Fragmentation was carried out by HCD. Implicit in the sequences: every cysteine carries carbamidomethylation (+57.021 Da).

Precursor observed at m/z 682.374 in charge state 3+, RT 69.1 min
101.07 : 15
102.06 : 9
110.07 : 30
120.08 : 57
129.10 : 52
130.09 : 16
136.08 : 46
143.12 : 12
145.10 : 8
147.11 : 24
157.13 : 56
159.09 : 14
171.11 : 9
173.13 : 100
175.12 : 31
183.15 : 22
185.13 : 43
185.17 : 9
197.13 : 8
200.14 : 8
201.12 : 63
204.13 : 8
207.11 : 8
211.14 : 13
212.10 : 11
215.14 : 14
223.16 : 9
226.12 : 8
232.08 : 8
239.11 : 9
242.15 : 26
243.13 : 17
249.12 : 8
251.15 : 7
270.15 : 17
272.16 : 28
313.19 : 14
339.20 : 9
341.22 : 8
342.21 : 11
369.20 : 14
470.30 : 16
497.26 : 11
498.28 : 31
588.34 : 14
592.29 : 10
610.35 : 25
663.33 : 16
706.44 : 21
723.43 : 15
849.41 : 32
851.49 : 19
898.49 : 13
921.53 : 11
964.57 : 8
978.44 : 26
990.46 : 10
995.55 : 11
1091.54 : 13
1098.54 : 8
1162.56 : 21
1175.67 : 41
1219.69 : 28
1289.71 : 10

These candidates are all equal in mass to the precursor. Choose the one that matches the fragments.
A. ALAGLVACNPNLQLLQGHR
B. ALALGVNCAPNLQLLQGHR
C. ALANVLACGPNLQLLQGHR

Choice A (ALAGLVACNPNLQLLQGHR). Match counts for b and y ions: 12 for A, 10 for B and 10 for C.

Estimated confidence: very high
Peak identities: 175.12: y1+, 369.20: y3+, 497.26: y4+, 610.35: y5+, 723.43: y6+, 851.49: y7+, 964.57: y8+, 1175.67: y10+, 588.34: y10++, 1289.71: y11+, 185.13: b2+, 313.19: b4+, 157.13: a2+, 242.15: int(LAG), 341.22: int(AGLV), 101.07: immonium Q, 110.07: immonium H
Another precursor seems to contribute: SLALEWACSGIR/2 at m/z 681.85, with 201.12: b2+, 272.16: b3+, 592.29: y5+, 663.33: y6+, 849.41: y7+, 978.44: y8+, 1091.54: y9+